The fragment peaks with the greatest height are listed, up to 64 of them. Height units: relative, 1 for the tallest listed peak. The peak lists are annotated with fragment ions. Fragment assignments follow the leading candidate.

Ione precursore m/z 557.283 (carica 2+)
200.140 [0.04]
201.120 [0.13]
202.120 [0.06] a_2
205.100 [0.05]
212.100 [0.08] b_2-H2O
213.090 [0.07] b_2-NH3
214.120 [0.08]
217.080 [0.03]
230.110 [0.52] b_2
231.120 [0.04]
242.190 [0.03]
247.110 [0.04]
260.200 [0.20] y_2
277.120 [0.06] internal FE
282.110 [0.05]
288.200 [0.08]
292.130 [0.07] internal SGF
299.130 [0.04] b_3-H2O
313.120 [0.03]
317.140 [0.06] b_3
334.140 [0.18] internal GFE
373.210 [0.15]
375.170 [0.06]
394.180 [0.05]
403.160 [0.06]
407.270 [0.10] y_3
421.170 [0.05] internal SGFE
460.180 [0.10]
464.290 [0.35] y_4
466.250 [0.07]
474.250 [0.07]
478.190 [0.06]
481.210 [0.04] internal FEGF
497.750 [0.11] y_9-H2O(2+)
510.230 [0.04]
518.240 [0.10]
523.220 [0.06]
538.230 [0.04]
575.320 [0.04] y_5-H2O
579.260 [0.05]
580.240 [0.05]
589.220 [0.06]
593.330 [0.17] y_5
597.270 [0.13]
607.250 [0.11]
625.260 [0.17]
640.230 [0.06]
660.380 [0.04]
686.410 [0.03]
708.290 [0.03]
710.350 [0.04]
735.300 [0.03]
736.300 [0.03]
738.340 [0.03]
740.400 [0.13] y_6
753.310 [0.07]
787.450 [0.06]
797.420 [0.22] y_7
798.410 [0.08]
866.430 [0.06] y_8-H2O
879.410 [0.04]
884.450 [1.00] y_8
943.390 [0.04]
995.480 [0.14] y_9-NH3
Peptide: TQSGFEGFIK, 99%
Molecular formula: C51H76N12O16; Calculated mass: 1112.5502 Da; Cleavages seen: 7 of 9; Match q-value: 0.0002; Source protein: Uricase (Uox, P09118); Protein positions: 166-175; Termini: one end was not made by the enzyme; Residues the ladder does not order: T1-Q2, I9-K10

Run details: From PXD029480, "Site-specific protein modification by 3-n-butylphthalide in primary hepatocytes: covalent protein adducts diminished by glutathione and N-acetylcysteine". organism=Rattus norvegicus. Primary rat hepatocyte proteins digested and analysed by LC-MS/MS on a Q Exactive HF-X to identify 3-OH-NBP-modified Cys, Lys and Ser sites. enzyme=trypsin. What were the spectra measured on? Q Exactive HF-X.